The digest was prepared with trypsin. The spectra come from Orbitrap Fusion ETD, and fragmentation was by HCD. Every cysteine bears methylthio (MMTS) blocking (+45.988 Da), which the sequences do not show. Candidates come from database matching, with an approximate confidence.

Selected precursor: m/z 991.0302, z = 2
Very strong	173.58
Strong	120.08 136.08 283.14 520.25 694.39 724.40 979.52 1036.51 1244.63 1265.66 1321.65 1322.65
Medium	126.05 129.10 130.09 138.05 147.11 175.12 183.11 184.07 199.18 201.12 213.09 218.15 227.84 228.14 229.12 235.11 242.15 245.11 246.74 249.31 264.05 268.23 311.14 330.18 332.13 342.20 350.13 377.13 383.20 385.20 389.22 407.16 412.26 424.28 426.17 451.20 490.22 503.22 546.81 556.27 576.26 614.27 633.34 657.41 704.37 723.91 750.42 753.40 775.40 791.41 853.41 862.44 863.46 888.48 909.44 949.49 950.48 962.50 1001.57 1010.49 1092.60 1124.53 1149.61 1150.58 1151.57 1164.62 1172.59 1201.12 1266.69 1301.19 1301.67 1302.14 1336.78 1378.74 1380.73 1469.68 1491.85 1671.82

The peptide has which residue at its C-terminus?
Arginine (R).

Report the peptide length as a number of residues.
Residue count: 17.

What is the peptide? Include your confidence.
NCLLLLTYLISELEAAR
Est. probability: 99%
Other candidates: none

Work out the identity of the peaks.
{"136.08": "Y immonium", "175.12": "y_1", "264.05": "b_2", "377.13": "b_3", "490.22": "b_4", "633.34": "y_11 2+", "775.40": "y_7", "888.48": "y_8", "962.50": "b_8-H2O", "1001.57": "y_9", "1164.62": "y_10", "1265.66": "y_11", "1378.74": "y_12", "1491.85": "y_13"}
Looks chimeric with: YFDSFGDLSSASAIMGNAK (2+, m/z 990.96): y_1 147.11, y_2 218.15, b_2 311.14, y_4 389.22, b_3 426.17, y_5 520.25, y_7 704.37, y_8 791.41, y_9 862.44, y_10 949.49, y_11 1036.51, y_14 1321.65